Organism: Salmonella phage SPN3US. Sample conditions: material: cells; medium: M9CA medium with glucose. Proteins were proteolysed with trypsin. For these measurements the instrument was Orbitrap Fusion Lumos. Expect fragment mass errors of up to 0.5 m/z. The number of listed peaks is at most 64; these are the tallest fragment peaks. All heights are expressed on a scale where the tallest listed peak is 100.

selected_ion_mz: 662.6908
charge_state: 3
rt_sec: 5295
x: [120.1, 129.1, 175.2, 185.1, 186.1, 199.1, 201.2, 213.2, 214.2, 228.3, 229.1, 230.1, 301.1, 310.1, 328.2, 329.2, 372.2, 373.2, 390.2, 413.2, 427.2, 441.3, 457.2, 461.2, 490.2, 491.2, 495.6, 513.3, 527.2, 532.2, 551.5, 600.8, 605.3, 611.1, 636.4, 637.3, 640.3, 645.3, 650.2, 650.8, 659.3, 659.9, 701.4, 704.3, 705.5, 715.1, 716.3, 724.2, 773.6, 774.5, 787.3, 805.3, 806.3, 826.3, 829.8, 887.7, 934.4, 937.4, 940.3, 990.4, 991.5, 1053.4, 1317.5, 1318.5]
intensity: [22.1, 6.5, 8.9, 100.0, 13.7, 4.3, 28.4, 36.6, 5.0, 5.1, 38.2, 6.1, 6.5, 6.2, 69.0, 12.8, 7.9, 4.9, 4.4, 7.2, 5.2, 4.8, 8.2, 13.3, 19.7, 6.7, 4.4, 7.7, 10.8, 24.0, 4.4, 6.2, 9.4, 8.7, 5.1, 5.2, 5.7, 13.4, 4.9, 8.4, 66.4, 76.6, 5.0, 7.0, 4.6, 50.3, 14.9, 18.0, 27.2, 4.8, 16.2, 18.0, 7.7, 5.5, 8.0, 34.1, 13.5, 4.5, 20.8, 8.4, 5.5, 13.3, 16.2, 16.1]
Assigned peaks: 175.2 [y1]; 490.2 [y4]; 605.3 [y5]; 704.3 [y6]; 805.3 [y7]; 990.4 [y8]; 495.6 [y8++]; 611.1 [y10++]; 1317.5 [y11]; 659.3 [y11++]; 724.2 [y12++]; 773.6 [y13++]; 829.8 [y14++]; 887.7 [y15++]; 937.4 [y16++]; 213.2 [b2]; 328.2 [b3]; 441.3 [b4]; 787.3 [y7-H2O]; 310.1 [b3-H2O]; 185.1 [a2]; 413.2 [a4]; 650.8 [y11-NH3++ or y11-H2O++]; 491.2 [y4 isotope]; 806.3 [y7 isotope]; 991.5 [y8 isotope]; 1318.5 [y11 isotope]
What it could be: {"LVDIVEPTEK(cam)TVDALMR": 0.75, "anything else": 0.25}
Neutral mass: 1985.051 Da